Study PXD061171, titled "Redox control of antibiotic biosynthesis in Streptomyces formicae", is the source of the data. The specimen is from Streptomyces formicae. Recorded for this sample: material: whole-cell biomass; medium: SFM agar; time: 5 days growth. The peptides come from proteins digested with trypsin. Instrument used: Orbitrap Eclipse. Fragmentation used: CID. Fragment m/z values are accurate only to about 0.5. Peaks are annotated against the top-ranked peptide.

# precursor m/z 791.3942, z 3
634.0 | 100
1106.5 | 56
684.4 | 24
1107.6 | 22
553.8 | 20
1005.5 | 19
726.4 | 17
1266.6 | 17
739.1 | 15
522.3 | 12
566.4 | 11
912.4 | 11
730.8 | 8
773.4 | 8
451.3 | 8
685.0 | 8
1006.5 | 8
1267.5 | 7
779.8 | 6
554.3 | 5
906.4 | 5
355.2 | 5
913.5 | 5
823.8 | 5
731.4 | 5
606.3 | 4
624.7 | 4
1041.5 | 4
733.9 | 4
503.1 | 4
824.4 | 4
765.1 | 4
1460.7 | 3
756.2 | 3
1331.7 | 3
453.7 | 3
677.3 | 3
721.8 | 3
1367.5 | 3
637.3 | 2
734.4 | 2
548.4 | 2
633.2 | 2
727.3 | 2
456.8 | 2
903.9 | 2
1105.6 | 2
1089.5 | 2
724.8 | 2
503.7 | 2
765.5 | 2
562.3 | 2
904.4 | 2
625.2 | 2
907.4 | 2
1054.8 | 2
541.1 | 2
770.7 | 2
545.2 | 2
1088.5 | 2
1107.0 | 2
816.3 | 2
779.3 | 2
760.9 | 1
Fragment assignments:
y(1): 451.3
y(4)++: 456.8
y(2)-H2O: 548.4
b(8)++: 553.8
y(2): 566.4
b(3): 606.3
y(7)++: 634.0
b(4): 677.3
y(8)++: 684.4
y(3): 726.4
y(3) isotope: 727.3
b(11)++: 730.8
y(9)++: 733.9
b(5)-H2O: 773.4
b(12)++: 823.8
b(13)++: 903.9
b(6): 906.4
b(6) isotope: 907.4
y(4): 912.4
y(4) isotope: 913.5
b(7): 1005.5
b(7) isotope: 1006.5
y(5): 1041.5
b(8): 1106.5
y(7): 1266.6
y(7) isotope: 1267.5
b(10): 1331.7
y(8): 1367.5
b(11): 1460.7
ID: [TMTpro]-TAEANDVTPQEWC[Carbamidomethyl]DK[TMTpro] - near certain, 99%
Elemental formula: C89[13C]14H160N22[15N]4O35S; Error: -0.1 ppm; Share of listed intensity explained: 72%; Residues the ladder does not order: T1-E3, N5-D6, P9-Q10